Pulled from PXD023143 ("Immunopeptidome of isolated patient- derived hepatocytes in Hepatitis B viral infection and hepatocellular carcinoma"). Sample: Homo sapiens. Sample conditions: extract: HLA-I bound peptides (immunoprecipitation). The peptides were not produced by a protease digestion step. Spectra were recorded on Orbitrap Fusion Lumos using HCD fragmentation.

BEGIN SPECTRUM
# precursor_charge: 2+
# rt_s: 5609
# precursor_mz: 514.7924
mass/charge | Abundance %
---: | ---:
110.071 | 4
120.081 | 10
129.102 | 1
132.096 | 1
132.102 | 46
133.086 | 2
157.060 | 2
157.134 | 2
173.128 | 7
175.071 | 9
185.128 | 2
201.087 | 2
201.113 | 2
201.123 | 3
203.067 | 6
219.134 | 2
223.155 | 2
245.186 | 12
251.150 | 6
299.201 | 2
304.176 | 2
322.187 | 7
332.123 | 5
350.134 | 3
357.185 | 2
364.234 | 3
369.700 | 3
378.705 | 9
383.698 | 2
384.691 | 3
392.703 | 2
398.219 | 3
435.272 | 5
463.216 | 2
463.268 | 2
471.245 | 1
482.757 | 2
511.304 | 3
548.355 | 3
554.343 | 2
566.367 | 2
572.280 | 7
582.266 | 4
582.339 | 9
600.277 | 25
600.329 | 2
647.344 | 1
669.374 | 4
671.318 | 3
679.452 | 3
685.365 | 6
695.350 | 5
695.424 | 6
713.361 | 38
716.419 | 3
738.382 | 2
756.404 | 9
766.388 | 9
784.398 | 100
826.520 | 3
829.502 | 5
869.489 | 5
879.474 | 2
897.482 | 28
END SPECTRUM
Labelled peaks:
m/z 132.102: y1 +I
m/z 245.186: y2 +I
m/z 566.367: y5 +HLA
m/z 679.452: y6 +L
m/z 826.520: y7 +F
m/z 203.067: b2 +DS
m/z 350.134: b3 +F
m/z 463.216: b4 +L
m/z 600.277: b5 +H
m/z 713.361: b6 +L
m/z 357.185: b6²⁺
m/z 784.398: b7 +A
m/z 392.703: b7²⁺
m/z 897.482: b8 +I
m/z 332.123: b3-H2O
m/z 582.266: b5-H2O
m/z 695.350: b6-H2O
m/z 766.388: b7-H2O
m/z 383.698: b7-H2O²⁺
m/z 879.474: b8-H2O
m/z 175.071: a2
m/z 572.280: a5
m/z 685.365: a6
m/z 756.404: a7
m/z 869.489: a8
m/z 157.134: LA-CO internal
m/z 185.128: LA internal
m/z 223.155: LH-CO internal
m/z 251.150: LH internal
m/z 322.187: HLA internal
m/z 364.234: LHL internal
m/z 398.219: FLH internal
m/z 435.272: LHLA internal
m/z 511.304: FLHL internal
m/z 110.071: Imm-H
m/z 120.081: Imm-F
Putative peptide: DSFLHLAII - confident
Molecular formula: C49H77N11O13
Error: +0.0 ppm
Intensity explained: 82%
Cleavages seen: 7 of 8
Protein: NF-kappa-B inhibitor alpha (NFKBIA, P25963)
Residues the ladder does not order: D1-S2